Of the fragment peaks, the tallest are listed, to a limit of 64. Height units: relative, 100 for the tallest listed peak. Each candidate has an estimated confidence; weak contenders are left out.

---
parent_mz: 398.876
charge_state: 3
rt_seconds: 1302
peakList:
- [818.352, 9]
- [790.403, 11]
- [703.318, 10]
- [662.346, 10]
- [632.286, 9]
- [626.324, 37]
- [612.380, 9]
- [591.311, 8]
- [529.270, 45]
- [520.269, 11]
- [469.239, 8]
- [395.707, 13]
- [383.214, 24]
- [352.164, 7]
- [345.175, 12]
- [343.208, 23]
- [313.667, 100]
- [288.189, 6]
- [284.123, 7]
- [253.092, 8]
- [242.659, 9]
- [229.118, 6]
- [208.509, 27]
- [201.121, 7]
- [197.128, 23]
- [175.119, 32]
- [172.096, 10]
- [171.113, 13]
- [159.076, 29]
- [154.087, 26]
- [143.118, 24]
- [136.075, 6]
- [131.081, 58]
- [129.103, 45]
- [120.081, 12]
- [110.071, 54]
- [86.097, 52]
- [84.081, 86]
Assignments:
mz,ion
84.081,immonium K-NH3
110.071,immonium H
175.119,y1
383.214,y3
395.707,y8²⁺
120.081,immonium F
520.269,y4
790.403,y8
662.346,y6
469.239,y9²⁺
591.311,y5
Candidates:
1. KEFGAAAHAHR, 99%
Modified residues: none; Matched intensity: 30%; Protein's organism: Amycolatopsis mediterranei

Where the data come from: This one is from Amycolatopsis mediterranei S699. Conditions of this sample: material: cells. Cleaved with trypsin. Note that the instrument was Q Exactive.